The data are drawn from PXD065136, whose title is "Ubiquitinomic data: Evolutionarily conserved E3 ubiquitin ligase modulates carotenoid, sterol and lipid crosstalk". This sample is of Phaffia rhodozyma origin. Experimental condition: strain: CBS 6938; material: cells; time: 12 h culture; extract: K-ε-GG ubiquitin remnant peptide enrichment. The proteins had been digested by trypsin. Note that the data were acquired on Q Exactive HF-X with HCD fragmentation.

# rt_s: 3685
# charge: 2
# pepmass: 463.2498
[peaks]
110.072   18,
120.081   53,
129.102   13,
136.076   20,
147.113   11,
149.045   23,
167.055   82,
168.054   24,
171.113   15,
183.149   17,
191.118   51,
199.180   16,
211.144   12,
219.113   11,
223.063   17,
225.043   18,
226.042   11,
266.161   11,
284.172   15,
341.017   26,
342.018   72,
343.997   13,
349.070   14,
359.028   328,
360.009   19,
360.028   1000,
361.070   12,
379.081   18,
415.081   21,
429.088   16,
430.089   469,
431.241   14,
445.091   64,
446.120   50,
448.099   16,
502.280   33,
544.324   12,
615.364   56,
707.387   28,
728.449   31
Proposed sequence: AFYLFHK (confidence 0.90)
Modified residues: none
Molecular formula: C48H64N10O9
Monoisotopic mass: 924.4858 Da
Mass error: -0.8 ppm
Explained intensity: 9%
Backbone bonds with an ion: 5 of 6
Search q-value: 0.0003
Source protein: Exportin-T (A0A0F7SGS0)
Location: 657-663
Protein's organism: Phaffia rhodozyma
Observed mass: 924.485 Da
Order taken from the database: A1-F2
Peaks accounted for:
* 110.072 = imm(H)
* 120.081 = imm(F)
* 129.102 = y1-H2O
* 136.076 = imm(Y)
* 147.113 = y1
* 191.118 = a2
* 219.113 = b2
* 266.161 = y2-H2O
* 284.172 = y2
* 431.241 = y3
* 544.324 = y4
* 707.387 = y5